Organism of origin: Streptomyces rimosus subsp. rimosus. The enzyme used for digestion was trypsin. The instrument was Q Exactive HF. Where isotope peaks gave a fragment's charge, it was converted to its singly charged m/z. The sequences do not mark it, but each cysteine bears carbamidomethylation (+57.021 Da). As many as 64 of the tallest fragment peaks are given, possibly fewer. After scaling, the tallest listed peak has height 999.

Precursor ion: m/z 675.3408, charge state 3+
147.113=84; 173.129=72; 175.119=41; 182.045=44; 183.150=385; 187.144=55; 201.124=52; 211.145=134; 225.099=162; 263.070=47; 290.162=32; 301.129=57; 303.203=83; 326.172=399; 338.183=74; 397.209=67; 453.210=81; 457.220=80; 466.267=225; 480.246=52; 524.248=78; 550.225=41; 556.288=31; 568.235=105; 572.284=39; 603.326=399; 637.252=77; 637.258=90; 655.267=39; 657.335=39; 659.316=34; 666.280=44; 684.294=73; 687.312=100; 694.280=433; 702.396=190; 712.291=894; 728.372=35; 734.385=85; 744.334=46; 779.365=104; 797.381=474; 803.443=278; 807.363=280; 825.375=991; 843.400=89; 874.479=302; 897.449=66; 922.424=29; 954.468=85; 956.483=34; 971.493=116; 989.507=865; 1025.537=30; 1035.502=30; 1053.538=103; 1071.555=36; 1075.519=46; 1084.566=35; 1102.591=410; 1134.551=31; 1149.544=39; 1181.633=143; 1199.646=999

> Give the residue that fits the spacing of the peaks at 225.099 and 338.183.
The residue mass of leucine or isoleucine (L/I) is 113.084, which matches the gap of 113.084.

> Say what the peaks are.
y1 = 147.113; y3 = 303.203; y4 = 466.267; y5 = 603.326; y6 = 702.396; y7 = 803.443; y8 = 874.479; y9 = 989.507; y10 = 1102.591; y11 = 1199.646; b2 = 225.099; b3 = 338.183; b4 = 453.210; b5 = 568.235; b6 = 655.267; b7 = 712.291; b8 = 825.375; b9 = 922.424; y9-H2O = 971.493; y11-H2O = 1181.633; b5-H2O = 550.225; b6-H2O = 637.258; b7-H2O = 694.280; b8-H2O = 807.363; a7 = 684.294; a8 = 797.381; internal-SI-CO = 173.129; internal-LP-CO = 183.150; internal-SI = 201.124; internal-LP = 211.145; internal-HY = 301.129; internal-PLD = 326.172; internal-PLDA = 397.209; internal-VHYG = 457.220

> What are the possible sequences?
#1 HSIDDSGLPLDATVHYGVK 99%

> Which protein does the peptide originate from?
Neutral metalloproteinase (prtS, A0ABY3Z6J2), residues 111 to 129.